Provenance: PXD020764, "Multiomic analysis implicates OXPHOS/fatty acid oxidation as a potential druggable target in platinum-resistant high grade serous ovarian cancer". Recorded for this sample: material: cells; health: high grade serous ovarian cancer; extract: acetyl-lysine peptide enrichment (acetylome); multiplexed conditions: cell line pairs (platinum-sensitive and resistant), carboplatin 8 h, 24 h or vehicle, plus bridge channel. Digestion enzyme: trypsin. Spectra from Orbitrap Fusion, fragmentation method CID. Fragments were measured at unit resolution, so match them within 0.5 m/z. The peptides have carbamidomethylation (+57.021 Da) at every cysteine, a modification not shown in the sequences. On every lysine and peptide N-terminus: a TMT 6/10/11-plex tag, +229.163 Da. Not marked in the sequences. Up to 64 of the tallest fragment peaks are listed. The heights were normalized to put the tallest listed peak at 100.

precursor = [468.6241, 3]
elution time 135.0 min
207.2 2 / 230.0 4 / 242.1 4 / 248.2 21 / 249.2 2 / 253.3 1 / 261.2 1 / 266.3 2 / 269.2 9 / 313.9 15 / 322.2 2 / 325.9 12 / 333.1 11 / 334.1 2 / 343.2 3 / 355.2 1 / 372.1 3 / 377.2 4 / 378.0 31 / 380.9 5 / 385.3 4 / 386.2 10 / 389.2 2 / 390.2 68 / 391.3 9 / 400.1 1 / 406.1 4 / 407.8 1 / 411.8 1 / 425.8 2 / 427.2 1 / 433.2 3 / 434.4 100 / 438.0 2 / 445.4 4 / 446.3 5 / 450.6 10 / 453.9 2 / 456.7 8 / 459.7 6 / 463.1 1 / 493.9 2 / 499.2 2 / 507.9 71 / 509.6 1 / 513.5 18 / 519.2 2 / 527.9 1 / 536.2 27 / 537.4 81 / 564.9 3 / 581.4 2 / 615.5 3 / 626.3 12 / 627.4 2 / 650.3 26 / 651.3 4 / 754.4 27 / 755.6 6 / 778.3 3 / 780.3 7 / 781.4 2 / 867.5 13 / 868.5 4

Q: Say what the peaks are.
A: 269.2 is y_5 2+, 313.9 is b_4 2+, 325.9 is y_6 2+, 333.1 is y_3, 378.0 is b_5 2+, 390.2 is y_4, 391.3 is y_4 isotope, 434.4 is b_6 2+, 446.3 is y_8 2+, 507.9 is b_7 2+, 513.5 is b_3, 536.2 is b_8 2+, 537.4 is y_5, 564.9 is b_9 2+, 615.5 is b_10 2+, 626.3 is b_4, 627.4 is b_4 isotope, 650.3 is y_6, 651.3 is y_6 isotope, 754.4 is b_5, 755.6 is b_5 isotope, 778.3 is y_7, 867.5 is b_6, 868.5 is b_6 isotope

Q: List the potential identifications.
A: GILLQLFGGTR
P(correct): 99%

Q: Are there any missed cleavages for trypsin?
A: Zero.

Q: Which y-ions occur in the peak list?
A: y3, y4, y5, y6, y7 and y8.

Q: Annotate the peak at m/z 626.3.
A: The ion b_4 gives the peak at m/z 626.3; it corresponds to the first 4 residues (GILL), charge 1+.